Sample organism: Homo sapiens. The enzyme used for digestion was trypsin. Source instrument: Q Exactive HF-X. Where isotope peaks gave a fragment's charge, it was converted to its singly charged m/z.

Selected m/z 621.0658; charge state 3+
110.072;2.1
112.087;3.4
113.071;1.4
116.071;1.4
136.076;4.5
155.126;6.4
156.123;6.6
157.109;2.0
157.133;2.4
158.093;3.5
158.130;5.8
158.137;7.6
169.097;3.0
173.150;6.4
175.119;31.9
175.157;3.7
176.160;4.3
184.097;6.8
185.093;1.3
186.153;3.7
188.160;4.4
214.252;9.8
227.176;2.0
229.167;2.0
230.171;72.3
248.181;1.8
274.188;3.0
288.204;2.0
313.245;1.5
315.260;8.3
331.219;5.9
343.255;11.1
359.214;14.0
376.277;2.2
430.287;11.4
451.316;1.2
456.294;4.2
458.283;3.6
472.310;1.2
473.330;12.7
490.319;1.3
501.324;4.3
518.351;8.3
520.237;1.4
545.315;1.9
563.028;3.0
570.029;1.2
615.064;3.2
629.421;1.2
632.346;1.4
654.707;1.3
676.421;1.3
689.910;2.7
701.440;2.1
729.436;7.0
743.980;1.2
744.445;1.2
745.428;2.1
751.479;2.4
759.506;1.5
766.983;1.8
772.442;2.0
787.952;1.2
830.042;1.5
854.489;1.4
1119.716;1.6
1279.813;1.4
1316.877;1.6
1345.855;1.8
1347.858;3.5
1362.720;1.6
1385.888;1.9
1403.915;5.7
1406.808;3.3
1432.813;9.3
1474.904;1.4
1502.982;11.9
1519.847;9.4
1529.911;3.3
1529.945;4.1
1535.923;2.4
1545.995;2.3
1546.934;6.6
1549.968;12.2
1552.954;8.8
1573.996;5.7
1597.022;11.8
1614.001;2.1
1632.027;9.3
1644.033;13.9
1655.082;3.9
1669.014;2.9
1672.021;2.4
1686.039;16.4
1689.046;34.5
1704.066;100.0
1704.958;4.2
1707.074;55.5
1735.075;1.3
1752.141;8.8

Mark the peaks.
175.119 [y1]; 288.204 [y2]; 759.506 [y4]; 1316.877 [y7]; 1403.915 [y8]; 1502.982 [y9]; 359.214 [b1]; 458.283 [b2]; 545.315 [b3]; 632.346 [b4]; 745.428 [b5]; 1573.996 [b8]; 157.109 [y1-H2O]; 158.093 [y1-NH3]; 331.219 [a1]; 430.287 [a2]; 1545.995 [a8]; 615.064 [precursor-H2O+++]; 112.087 [immonium R-NH3]; 230.171 [tag ion]

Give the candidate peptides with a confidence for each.
[TMT6plex]-EVSSLK[TMT6plex]NK[TMT6plex]LR
Assignment confidence: 0.99
Could also be: -

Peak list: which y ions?
y1, y2, y4, y7, y8 and y9.

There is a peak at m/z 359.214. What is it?
Ion: b1. m/z: 359.214. Corresponds to the first residue (E), charge 1+.

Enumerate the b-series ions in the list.
b1, b2, b3, b4, b5 and b8.